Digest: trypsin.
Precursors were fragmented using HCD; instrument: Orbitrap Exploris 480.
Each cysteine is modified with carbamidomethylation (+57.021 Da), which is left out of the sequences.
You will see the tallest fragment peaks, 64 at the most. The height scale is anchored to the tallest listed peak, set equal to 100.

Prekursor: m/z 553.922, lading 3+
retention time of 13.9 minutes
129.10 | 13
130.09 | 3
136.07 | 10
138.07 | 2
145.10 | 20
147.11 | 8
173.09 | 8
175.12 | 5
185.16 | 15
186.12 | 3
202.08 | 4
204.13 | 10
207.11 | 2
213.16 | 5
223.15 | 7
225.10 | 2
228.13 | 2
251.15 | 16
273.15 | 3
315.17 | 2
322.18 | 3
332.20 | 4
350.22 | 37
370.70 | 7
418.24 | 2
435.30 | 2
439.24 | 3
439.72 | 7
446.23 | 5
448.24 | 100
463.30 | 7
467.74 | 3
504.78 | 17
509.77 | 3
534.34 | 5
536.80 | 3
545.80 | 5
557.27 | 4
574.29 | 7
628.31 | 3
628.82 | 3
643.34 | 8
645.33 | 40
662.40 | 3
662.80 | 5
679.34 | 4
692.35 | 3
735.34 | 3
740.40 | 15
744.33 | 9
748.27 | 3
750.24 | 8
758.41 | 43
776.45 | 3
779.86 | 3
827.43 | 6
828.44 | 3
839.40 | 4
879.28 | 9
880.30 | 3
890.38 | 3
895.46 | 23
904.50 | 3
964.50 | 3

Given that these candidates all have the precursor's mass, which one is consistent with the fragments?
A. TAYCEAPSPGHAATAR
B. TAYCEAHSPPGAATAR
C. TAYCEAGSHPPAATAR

Option B. In terms of matched b and y ions, the counts are 7 for A, 12 for B and 7 for C.

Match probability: 99%
Interpreted peaks: 145.10 a2, 740.40 y8, 136.07 immonium Y, 744.33 y14++, 173.09 b2, 643.34 y7, 370.70 y8++, 827.43 y9, 175.12 y1, 662.80 y13++, 964.50 y10, 322.18 y7++, 735.34 y14-H2O++, 779.86 y15++, 418.24 y4
Apparently also in the isolation window: VLHLAQNQGK (2+), giving 147.11 y1, 204.13 y2, 213.16 b2, 350.22 b3, 446.23 y4, 463.30 b4, 574.29 y5, 645.33 y6, 662.40 b6, 758.41 y7, 895.46 y8